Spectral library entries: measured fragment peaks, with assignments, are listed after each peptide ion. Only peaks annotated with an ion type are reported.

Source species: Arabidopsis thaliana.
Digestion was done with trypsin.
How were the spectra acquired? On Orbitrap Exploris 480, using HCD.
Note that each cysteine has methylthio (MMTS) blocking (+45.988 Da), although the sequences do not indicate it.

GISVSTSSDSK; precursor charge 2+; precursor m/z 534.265
    129.10 46 = y1-H2O
    143.12 999 = a2
    147.11 34 = y1
    159.11 328 = int. SV-CO
    171.11 308 = b2
    187.11 118 = int. SV
    189.09 19 = int. ST
    216.13 15 = y2-H2O
    234.15 180 = y2
    240.14 208 = b3-H2O
    258.15 183 = b3
    272.09 17 = int. SSD-H2O
    274.14 25 = int. SVS
    290.10 19 = int. SSD
    339.20 53 = b4-H2O
    347.16 17 = y7-H2O^2
    349.17 51 = y3
    436.20 73 = y4
    440.21 20 = y9-H2O^2
    523.24 149 = y5
    525.26 31 = precursor-H2O^2
    606.27 26 = y6-H2O
    624.29 166 = y6
    693.31 75 = y7-H2O
    711.32 855 = y7
    792.37 14 = y8-H2O
    810.39 176 = y8
    879.41 68 = y9-H2O
    897.42 587 = y9
Certainty: 99%

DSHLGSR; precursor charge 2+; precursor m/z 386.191
    158.09 79 = y1-NH3
    175.07 175 = a2
    175.12 248 = y1
    223.16 153 = int. HL-CO
    225.10 171 = int. SH
    251.15 93 = int. HL
    285.16 937 = y5^2
    319.17 750 = y3
    322.12 199 = b3-H2O
    328.68 295 = y6^2
    340.13 256 = b3
    432.26 999 = y4
    569.32 208 = y5
Certainty: 99%

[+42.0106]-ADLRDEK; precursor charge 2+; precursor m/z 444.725
    129.10 588 = y1-H2O
    130.09 324 = y1-NH3
    147.11 367 = y1
    229.08 59 = b2
    258.15 753 = y2-H2O
    276.16 412 = y2
    330.69 347 = y5^2
    385.22 390 = int. DLR
    388.20 85 = y6^2
    435.72 55 = precursor-H2O^2
    498.27 95 = b4
    500.25 94 = int. DLRD
    514.26 117 = int. LRDE
    530.26 48 = y4-NH3
    547.28 140 = y4
    613.30 999 = b5
    642.36 66 = y5-H2O
    643.35 50 = y5-NH3
    660.37 270 = y5
    714.34 239 = a6
    742.34 264 = b6
    757.39 154 = y6-H2O
    758.37 108 = y6-NH3
    775.40 529 = y6
Certainty: 99%

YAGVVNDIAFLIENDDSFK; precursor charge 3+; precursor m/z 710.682
    120.08 999 = imm(F)
    129.10 228 = y1-H2O
    136.08 420 = imm(Y)
    147.11 129 = y1
    191.12 133 = int. AF-CO
    219.11 129 = int. AF
    230.08 141 = int. ND
    235.11 179 = b2
    261.16 130 = int. FL
    292.13 182 = b3
    363.21 171 = y3-H2O
    381.22 228 = y3
    719.34 273 = b7
    725.31 333 = y6
    854.35 827 = y7
    903.46 176 = b9
    967.44 754 = y8
    1298.63 152 = y11
Certainty: 99%